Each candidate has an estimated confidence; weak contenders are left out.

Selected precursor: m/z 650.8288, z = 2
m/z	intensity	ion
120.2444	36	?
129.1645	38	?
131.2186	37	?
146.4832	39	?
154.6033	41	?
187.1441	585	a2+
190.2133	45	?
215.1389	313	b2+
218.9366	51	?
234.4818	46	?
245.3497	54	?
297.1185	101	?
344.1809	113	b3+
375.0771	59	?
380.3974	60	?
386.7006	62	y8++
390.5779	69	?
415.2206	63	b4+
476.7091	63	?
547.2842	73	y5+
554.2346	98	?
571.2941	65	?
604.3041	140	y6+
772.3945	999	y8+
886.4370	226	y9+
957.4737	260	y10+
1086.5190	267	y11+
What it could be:
1. TLEANPAGAEATR: confident
Chemical formula: C53H89N17O21 | Theoretical neutral mass: 1299.6419 Da | From protein: Uncharacterized protein (THSYN_22205, A0A2K8UCR9) | Taxon: Candidatus Thiodictyon

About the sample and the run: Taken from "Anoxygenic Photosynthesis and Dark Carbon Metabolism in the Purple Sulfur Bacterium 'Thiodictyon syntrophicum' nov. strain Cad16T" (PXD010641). Sampled organism(s): Candidatus Thiodictyon syntrophicum str. Cad16. Purple sulfur bacterium str. Cad16T cultures were incubated in dialysis bags in the Lake Cadagno chemocline for three months. Samples were taken during day (light) and night (dark) to compare the proteome by label-free quantitative proteomics. Sample conditions: strain: Cad16T; genome: GCA_002813775.1; material: cells from in situ dialysis bag culture; medium: autotrophic Pfennig's medium II; setting: Lake Cadagno chemocline, in situ. Enzyme used for proteolysis: trypsin. These are HCD spectra acquired on Q Exactive.